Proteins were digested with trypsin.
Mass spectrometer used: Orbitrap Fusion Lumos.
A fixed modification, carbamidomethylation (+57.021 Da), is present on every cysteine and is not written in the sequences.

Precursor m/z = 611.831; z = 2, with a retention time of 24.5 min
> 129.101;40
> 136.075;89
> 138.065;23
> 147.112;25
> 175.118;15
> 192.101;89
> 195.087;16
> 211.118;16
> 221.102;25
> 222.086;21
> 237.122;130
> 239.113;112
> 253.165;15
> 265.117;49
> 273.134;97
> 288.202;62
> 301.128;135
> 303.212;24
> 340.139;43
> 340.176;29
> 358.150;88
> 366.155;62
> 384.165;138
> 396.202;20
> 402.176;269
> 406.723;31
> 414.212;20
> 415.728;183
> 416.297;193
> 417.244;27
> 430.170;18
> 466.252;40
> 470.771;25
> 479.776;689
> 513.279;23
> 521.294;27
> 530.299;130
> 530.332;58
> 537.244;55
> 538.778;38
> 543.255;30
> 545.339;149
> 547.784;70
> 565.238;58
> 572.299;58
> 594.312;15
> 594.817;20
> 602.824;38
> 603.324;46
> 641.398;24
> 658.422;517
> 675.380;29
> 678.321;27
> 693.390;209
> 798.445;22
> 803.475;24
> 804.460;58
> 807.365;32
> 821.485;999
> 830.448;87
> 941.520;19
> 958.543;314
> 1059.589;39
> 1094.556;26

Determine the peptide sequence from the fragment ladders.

In neutral form, the 2+ precursor at m/z 611.831 has a mass of 1221.647 Da.

y ions, from the C-terminus, starting at water plus a proton (19.018):
y1 147.112: +128.094 = K
y2 303.212: +156.100 = R
y3 416.297: +113.085 = L/I
y4 545.339: +129.042 = E
y5 658.422: +113.083 = L/I
y6 821.485: +163.063 = Y
y7 958.543: +137.058 = H
y8 1059.589: +101.046 = T
Taking the last y ion from MH+ leaves 163.07 = Y

b fragments, read from the N-terminus, starting with one proton (1.007):
b2 265.117: +264.110 = a gap that could be T + Y
b3 402.176: +137.059 = H
b4 565.238: +163.062 = Y
b5 678.321: +113.083 = L/I
b6 807.365: +129.044 = E
The gap from the last b ion to the whole peptide (MH+, less water) is 397.28, which corresponds to a gap, not read here

The spectrum matches YTHYLELRK, whose calculated mass is 1221.651 Da. The ladders do not distinguish L from I.

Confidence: 99%
Identified fragments: y1 147.112 | y2 303.212 | y3 416.297 | y4 545.339 | y5 658.422 | y6 821.485 | y7 958.543 | y7++ 479.776 | y8 1059.589 | y8++ 530.299 | b2 265.117 | b3 402.176 | b4 565.238 | b5 678.321 | b6 807.365 | b8++ 538.778 | y1-H2O 129.101 | y5-NH3 641.398 | y6-H2O 803.475 | y6-NH3 804.460 | y7-NH3 941.520 | y7-H2O++ 470.771 | y8-H2O++ 521.294 | b3-H2O 384.165 | a2 237.122 | a4 537.244 | prec-H2O++ 602.824 | internal-TH-CO 211.118 | internal-TH-H2O 221.102 | internal-TH 239.113 | internal-HY-CO 273.134 | internal-HY 301.128 | internal-HYL 414.212 | internal-HYLE 543.255 | imm. Y 136.075 | prec-H2O++ iso1 603.324